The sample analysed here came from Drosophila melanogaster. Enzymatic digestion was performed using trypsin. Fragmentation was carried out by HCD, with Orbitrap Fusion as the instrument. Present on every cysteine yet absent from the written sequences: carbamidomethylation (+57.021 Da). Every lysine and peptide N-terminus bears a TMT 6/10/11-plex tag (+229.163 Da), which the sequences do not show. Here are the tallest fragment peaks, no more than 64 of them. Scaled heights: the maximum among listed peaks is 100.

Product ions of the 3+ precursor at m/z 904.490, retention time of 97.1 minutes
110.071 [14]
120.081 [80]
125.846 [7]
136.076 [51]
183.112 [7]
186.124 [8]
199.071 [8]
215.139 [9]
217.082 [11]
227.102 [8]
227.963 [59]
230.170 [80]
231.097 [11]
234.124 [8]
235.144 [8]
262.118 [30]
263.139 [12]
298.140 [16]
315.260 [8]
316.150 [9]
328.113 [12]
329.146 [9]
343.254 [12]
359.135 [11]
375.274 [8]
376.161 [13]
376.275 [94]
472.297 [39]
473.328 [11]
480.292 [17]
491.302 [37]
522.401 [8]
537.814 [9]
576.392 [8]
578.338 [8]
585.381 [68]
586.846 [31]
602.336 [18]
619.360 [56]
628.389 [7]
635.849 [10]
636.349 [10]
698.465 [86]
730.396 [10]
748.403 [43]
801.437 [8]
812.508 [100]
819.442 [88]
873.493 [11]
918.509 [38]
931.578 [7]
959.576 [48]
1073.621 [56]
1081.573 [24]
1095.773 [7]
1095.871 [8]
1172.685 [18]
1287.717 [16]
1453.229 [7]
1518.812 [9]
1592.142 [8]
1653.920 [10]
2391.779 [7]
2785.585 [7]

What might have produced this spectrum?
LELINFNVDTELYVAEQDK
Match confidence: 99%

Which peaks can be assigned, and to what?
120.081 -> Imm-F, 136.076 -> Imm-Y, 199.071 -> internal DT-H2O, 217.082 -> internal DT, 230.170 -> tag ion, 231.097 -> internal TE, 234.124 -> internal NF-CO, 235.144 -> internal YV-CO, 262.118 -> internal NF, 263.139 -> internal YV, 298.140 -> internal VDT-H2O, 315.260 -> a1, 316.150 -> internal VDT, 329.146 -> internal NVD, 343.254 -> b1, 376.161 -> internal NFN, 376.275 -> y1, 472.297 -> b2, 491.302 -> y2, 585.381 -> b3, 602.336 -> y3-NH3, 619.360 -> y3, 698.465 -> b4, 730.396 -> y4-H2O, 748.403 -> y4, 801.437 -> y5-H2O, 812.508 -> b5, 819.442 -> y5, 918.509 -> y6, 931.578 -> a6, 959.576 -> b6, 1073.621 -> b7, 1081.573 -> y7, 1172.685 -> b8, 1287.717 -> b9

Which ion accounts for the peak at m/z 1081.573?
The ion observed at m/z 1081.573 is y7. It represents the last 7 residues (YVAEQDK), charge 1+.

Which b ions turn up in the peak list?
b1, b2, b3, b4, b5, b6, b7, b8 and b9.